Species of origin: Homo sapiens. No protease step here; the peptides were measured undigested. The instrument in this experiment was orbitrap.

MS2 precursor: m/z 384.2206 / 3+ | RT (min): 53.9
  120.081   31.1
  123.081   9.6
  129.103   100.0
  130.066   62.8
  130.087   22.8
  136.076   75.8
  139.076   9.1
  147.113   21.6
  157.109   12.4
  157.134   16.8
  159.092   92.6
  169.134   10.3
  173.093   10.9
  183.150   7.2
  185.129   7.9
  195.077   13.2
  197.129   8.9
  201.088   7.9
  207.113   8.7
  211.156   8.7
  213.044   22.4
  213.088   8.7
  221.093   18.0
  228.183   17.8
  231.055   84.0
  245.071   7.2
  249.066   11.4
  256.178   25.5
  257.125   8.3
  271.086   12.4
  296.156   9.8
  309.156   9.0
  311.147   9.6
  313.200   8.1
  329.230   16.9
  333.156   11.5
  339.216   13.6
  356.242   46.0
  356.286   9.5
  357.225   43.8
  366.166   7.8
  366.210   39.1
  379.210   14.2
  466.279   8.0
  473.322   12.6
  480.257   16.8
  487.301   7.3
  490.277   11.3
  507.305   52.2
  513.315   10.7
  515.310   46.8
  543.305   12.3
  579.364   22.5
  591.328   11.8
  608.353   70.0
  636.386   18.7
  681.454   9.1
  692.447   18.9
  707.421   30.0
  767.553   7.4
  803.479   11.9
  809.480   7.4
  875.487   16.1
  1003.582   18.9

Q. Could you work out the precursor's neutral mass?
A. With 1.00728 as the proton mass, (m/z − 1.00728) × 3 = 1149.640 Da.

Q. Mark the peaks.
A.
m/z 147.113: y1 +K
m/z 507.305: y4 +GRF
m/z 608.353: y5 +T
m/z 256.178: b2 +RV
m/z 357.225: b3 +T
m/z 543.305: b4 +W
m/z 129.103: y1-H2O
m/z 130.087: y1-NH3
m/z 490.277: y4-NH3
m/z 591.328: y5-NH3
m/z 120.081: b2-NH3^2
m/z 339.216: b3-H2O
m/z 228.183: a2
m/z 329.230: a3
m/z 515.310: a4
m/z 159.092: imm W

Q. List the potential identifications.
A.
* RVTWTGRFK 99%

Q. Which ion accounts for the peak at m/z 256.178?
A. That peak, m/z 256.178, is b2: the first 2 residues (RV), charge 1+.

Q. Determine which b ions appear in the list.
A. b2, b3 and b4.